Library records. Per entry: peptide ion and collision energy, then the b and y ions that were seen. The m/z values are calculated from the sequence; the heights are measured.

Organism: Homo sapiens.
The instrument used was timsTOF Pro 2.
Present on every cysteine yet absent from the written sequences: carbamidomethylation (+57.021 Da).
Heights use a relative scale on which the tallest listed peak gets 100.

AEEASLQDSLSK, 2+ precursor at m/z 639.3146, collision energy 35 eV
234.145 8 y2+
330.130 73 b3+
347.229 50 y3+
401.167 49 b4+
488.199 45 b5+
549.288 49 y5+
601.283 24 b6+
677.346 64 y6+
790.430 100 y7+
877.463 46 y8+
948.500 52 y9+
1077.542 62 y10+

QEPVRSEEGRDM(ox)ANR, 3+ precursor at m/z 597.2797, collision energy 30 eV
360.199 30 y3+
482.717 99 y8++
507.234 58 y4+
584.789 76 b10++
622.261 79 y5+
642.302 100 b11++
751.339 76 b13++
826.405 68 b7+
955.448 53 b8+

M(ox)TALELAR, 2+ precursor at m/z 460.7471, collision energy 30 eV
246.156 56 y2+
359.240 100 y3+
488.283 53 y4+
562.254 73 b5+
601.367 76 y5+
672.404 68 y6+
773.452 48 y7+

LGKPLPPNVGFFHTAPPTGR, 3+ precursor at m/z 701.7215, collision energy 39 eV
527.294 73 y5+
598.331 61 y6+
699.378 100 y7+
702.893 39 b13++
749.383 48 y14++
797.910 62 y15++
836.437 56 y8+
902.978 85 y17++
983.506 52 y9+
1187.596 21 y11+

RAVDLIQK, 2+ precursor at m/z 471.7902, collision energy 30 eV
275.171 32 y2+
388.255 23 y3+
442.241 38 b4+
501.340 35 y4+
555.325 100 b5+
616.366 30 y5+
668.409 95 b6+
715.435 33 y6+
786.472 38 y7+
796.468 32 b7+

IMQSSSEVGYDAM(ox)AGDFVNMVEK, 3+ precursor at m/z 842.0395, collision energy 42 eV
375.224 51 y3+
460.222 100 b4+
506.264 84 y4+
547.254 53 b5+
555.268 60 y10++
620.307 34 y5+
719.376 82 y6+
763.329 77 b7+
803.350 76 y14++
866.444 65 y7+
919.419 45 b9+
981.471 41 y8+
1038.492 56 y9+
1076.464 79 y20++
1109.530 20 y10+
1140.493 49 y21++
1256.565 70 y11+
1327.602 87 y12+